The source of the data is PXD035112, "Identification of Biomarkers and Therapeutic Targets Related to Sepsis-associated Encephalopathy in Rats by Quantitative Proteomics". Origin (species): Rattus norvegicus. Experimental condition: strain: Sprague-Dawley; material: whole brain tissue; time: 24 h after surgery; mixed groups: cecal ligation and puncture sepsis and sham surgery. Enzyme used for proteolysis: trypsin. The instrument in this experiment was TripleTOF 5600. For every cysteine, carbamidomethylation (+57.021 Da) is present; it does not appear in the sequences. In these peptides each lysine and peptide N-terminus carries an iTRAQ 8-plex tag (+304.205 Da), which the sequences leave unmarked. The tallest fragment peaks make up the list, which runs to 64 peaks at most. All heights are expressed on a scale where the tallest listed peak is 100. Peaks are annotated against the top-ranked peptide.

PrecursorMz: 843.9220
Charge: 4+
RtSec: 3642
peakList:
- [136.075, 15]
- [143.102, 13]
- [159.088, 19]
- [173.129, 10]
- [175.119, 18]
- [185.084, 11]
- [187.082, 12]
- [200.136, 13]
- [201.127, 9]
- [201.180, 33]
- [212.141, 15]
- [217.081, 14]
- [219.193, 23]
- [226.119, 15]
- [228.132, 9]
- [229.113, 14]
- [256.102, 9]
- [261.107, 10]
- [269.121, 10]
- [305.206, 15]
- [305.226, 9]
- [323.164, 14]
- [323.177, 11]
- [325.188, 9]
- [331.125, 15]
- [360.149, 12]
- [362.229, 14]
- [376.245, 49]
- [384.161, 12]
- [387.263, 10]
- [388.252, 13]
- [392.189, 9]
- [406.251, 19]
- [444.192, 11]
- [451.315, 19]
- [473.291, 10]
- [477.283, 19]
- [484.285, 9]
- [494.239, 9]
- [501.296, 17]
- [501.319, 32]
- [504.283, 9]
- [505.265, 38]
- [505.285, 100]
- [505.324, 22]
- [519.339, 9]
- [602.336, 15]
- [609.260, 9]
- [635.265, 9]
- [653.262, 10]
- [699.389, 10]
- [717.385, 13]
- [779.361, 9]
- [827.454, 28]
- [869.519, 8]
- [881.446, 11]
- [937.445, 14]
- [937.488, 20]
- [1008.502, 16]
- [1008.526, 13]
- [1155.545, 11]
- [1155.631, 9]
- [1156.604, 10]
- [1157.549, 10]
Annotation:
mz,ion
175.119,y(1)
387.263,y(3)
501.319,y(4)
717.385,y(6)
937.488,y(8)
1008.502,y(9)
376.245,b(1)
505.285,b(2)
602.336,b(3)
699.389,b(4)
827.454,b(5)
484.285,y(4)-NH3
1157.549,b(8)-H2O
331.125,int. TDN
136.075,immonium Y
159.088,immonium W
Best match: AEPPQCTSLAWSADGQTLFAGYTDNLVR
Confidence: 90%
Chemical formula: C141[13C]7H226N39[15N]O48S; Calculated mass: 3371.6399 Da; Share of listed intensity explained: 37%; Cleavages seen: 11 of 27; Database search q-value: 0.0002; Measured neutral mass: 3371.659 Da